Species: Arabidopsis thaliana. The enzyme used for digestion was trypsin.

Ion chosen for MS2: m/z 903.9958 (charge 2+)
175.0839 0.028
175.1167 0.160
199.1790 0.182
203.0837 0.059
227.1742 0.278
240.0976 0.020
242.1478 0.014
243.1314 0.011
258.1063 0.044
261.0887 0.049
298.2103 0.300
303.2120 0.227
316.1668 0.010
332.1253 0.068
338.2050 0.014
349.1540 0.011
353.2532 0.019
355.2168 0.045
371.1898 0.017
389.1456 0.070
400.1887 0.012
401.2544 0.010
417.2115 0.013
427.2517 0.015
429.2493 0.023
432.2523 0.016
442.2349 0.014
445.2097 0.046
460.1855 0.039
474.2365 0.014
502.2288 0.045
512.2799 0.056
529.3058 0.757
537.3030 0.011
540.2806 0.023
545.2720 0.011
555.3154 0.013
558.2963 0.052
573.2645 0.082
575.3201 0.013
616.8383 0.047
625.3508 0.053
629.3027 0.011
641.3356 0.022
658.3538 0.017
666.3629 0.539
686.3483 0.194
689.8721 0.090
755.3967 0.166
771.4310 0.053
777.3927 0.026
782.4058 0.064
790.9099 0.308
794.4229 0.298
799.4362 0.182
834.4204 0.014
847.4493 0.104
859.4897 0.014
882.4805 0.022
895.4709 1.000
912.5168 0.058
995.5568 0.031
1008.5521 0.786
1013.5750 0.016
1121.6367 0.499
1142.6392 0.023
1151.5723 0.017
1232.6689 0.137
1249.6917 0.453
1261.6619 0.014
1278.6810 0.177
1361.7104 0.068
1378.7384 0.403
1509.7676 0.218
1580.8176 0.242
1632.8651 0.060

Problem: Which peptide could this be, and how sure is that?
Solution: LLAMEQLLTQHPEKR
Certainty: very high, 99%

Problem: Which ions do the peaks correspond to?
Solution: [(175.1167, "y1"), (303.2120, "y2"), (432.2523, "y3"), (529.3058, "y4"), (666.3629, "y5"), (794.4229, "y6"), (895.4709, "y7"), (1008.5521, "y8"), (1121.6367, "y9"), (1249.6917, "y10"), (625.3508, "y10^2"), (1378.7384, "y11"), (689.8721, "y11^2"), (1509.7676, "y12"), (755.3967, "y12^2"), (1580.8176, "y13"), (790.9099, "y13^2"), (847.4493, "y14^2"), (227.1742, "b2"), (298.2103, "b3"), (429.2493, "b4"), (558.2963, "b5"), (686.3483, "b6"), (799.4362, "b7"), (912.5168, "b8"), (1013.5750, "b9"), (1278.6810, "b11"), (1632.8651, "b14"), (512.2799, "y4-NH3"), (777.3927, "y6-NH3"), (1232.6689, "y10-NH3"), (616.8383, "y10-NH3^2"), (1361.7104, "y11-NH3"), (540.2806, "b5-H2O"), (782.4058, "b7-NH3"), (995.5568, "b9-H2O"), (1261.6619, "b11-NH3"), (199.1790, "a2"), (401.2544, "a4"), (658.3538, "a6"), (203.0837, "int(AM)"), (240.0976, "int(EQ-H2O)"), (242.1478, "int(QL)"), (258.1063, "int(EQ)"), (261.0887, "int(ME)"), (316.1668, "int(LAM)"), (332.1253, "int(AME)"), (371.1898, "int(EQL)"), (389.1456, "int(MEQ)"), (445.2097, "int(LAME)"), (460.1855, "int(AMEQ)"), (502.2288, "int(MEQL)")]